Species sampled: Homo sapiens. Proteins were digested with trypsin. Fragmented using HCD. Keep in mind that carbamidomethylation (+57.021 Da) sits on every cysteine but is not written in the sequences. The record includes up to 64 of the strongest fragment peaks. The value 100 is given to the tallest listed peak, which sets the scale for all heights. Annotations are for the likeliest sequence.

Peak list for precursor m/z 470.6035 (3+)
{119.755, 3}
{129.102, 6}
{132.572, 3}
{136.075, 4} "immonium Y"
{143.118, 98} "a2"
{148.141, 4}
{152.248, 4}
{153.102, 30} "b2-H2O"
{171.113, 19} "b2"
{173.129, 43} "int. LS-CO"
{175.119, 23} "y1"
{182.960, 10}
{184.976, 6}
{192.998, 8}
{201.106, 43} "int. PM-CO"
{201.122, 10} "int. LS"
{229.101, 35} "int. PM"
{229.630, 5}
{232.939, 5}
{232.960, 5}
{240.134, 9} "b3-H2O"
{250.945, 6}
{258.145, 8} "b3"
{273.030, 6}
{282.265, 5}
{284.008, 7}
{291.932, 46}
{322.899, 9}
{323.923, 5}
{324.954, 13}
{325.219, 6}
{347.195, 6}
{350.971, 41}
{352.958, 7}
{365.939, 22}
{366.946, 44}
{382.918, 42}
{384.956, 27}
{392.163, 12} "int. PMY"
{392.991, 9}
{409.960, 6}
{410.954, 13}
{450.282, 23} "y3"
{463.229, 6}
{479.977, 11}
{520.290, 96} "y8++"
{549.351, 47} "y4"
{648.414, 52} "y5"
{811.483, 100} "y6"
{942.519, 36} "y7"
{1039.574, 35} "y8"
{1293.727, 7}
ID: GLSLPMYVVFKR - 0.99
Modifications: none | Molecular formula: C67H108N16O15S | Calculated mass: 1408.7901 Da | Mass error: -1.0 ppm | Matched intensity: 64% | Bond coverage: 9 of 11 | Taxon: Homo sapiens | Order not fixed by the main ion series: G1-L2, F10-K11